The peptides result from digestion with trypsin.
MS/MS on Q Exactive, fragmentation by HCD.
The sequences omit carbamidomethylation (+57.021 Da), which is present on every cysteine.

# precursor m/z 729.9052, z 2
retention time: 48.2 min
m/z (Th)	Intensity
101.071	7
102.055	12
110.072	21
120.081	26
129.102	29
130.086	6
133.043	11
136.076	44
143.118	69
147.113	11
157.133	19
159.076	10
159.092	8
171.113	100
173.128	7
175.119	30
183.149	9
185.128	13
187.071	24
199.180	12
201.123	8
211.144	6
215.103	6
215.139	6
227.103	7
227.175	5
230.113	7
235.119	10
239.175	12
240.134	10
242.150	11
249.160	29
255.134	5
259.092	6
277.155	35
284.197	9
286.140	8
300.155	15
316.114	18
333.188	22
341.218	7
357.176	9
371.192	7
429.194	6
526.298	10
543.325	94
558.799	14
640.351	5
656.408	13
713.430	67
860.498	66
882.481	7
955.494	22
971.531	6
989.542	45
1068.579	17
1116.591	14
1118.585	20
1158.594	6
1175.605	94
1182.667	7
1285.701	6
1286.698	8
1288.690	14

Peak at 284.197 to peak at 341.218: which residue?
The match is glycine (G): gap 57.021, residue mass 57.021.

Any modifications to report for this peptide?
None to report.

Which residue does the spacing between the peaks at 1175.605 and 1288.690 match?
Observed 113.085, residue mass 113.084, matched to leucine or isoleucine (L/I).

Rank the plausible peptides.
VAIGEEFGLPIGTR, confident, 99%

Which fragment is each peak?
171.113: b2
1175.605: y11
543.325: y5
143.118: a2
713.430: y7
860.498: y8
989.542: y9
175.119: y1
120.081: F immonium
187.071: int(GE)
333.188: y3
1118.585: y10
157.133: int(AI-CO)
316.114: int(GEE)
300.155: int(IGE)
1288.690: y12
185.128: int(AI)
656.408: y6
102.055: E immonium
242.150: int(AIG)
526.298: y5-NH3
159.076: int(GT)
183.149: int(LP-CO)
284.197: b3
341.218: b4
371.192: int(AIGE)
429.194: int(IGEE)
259.092: int(EE)
971.531: y9-H2O
211.144: int(LP)

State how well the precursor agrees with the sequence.
Calculation gives m/z 729.9012, hence an error of +5.5 ppm.

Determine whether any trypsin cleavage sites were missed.
Missed cleavages: none.

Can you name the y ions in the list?
y1, y3, y5, y6, y7, y8, y9, y10, y11 and y12.